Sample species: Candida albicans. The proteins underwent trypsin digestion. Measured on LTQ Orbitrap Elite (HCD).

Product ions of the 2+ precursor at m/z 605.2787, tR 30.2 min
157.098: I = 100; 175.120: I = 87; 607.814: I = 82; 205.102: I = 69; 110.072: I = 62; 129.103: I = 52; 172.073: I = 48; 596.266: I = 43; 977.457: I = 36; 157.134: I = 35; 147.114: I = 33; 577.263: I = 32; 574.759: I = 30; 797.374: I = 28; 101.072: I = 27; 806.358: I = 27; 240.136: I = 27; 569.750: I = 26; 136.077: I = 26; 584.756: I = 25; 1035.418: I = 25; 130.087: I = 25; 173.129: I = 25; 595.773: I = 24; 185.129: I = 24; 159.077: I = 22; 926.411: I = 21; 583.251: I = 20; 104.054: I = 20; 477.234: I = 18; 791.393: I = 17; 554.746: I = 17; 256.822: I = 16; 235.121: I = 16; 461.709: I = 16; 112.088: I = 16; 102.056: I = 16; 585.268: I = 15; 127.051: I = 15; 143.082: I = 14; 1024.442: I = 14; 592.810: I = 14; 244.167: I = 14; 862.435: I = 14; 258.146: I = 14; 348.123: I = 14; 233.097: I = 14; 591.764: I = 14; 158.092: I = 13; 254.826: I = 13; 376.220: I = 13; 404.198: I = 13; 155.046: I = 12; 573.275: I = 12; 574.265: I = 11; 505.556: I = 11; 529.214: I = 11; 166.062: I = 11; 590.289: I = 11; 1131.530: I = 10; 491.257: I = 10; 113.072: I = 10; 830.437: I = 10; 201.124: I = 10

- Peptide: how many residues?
  Number of residues: 11.

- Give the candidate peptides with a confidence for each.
  TMDASNINSEK
Certainty: confident, 99%

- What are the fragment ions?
  205.102,a2+
129.103,y1-H2O+
977.457,y9+
147.114,y1+
130.087,y1-NH3+
104.054,imm M
477.234,y4+
791.393,y7+
102.056,imm E
862.435,y8+
258.146,y2-H2O+
348.123,b3+
233.097,b2+